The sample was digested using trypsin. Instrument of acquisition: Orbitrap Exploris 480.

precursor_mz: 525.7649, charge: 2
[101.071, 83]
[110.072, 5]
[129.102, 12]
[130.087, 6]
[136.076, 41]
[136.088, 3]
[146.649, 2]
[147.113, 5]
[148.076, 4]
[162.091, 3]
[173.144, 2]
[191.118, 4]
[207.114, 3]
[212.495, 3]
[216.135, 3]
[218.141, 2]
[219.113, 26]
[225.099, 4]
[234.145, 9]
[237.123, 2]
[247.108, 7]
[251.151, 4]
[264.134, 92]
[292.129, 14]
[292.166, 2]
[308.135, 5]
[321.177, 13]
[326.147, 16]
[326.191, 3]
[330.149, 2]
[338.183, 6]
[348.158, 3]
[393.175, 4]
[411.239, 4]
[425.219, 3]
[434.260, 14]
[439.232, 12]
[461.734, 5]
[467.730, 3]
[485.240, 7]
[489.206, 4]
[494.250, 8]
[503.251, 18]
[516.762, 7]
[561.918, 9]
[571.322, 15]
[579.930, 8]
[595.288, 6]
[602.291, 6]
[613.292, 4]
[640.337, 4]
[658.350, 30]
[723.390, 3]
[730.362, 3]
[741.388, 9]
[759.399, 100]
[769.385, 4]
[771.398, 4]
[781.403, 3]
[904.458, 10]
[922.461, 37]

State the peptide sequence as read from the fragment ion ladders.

The precursor at m/z 525.7649, charge 2+, has a neutral mass of 1049.515 Da.

y ladder as read from the C-terminus, with water plus a proton (19.018) as the base:
y1 147.113: +128.095 = K
y2 234.145: +87.032 = S
y3 321.177: +87.032 = S
y4 434.260: +113.083 = L/I
y5 571.322: +137.062 = H
y6 658.350: +87.028 = S
y7 759.399: +101.049 = T
y8 922.461: +163.062 = Y
From: last y ion; to: whole peptide (MH+); difference: 128.06 = A with the terminal +57.02

Stepping through the b ions from the N-terminus, beginning from a proton (1.007):
b2 292.129: +291.122 = a gap that could be Q + Y
b3 393.175: +101.046 = T
b ion 730.362: +337.187 = unidentified residues
Delta mass, final b ion to full peptide (MH+ minus water): 302.15 = unidentified residues

Sequence matched: (cam)-AYTSHLSSK (theoretical mass 1049.514 Da). Caveat: nothing in these steps tells L from I.

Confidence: very likely, 85%
Marked peaks:
101.07: a1
110.07: imm(H)
129.10: y1-H2O
130.09: y1-NH3
136.08: imm(Y)
147.11: y1
216.14: y2-H2O
225.10: SH internal
234.15: y2
251.15: HL internal
264.13: a2
292.13: b2
308.14: TSH-H2O internal
321.18: y3
326.15: TSH internal
338.18: SHL internal
393.18: b3
434.26: y4
439.23: TSHL internal
461.73: y8²⁺
489.21: YTSH internal
516.76: p-H2O²⁺
571.32: y5
640.34: y6-H2O
658.35: y6
730.36: b6
741.39: y7-H2O
759.40: y7
904.46: y8-H2O
922.46: y8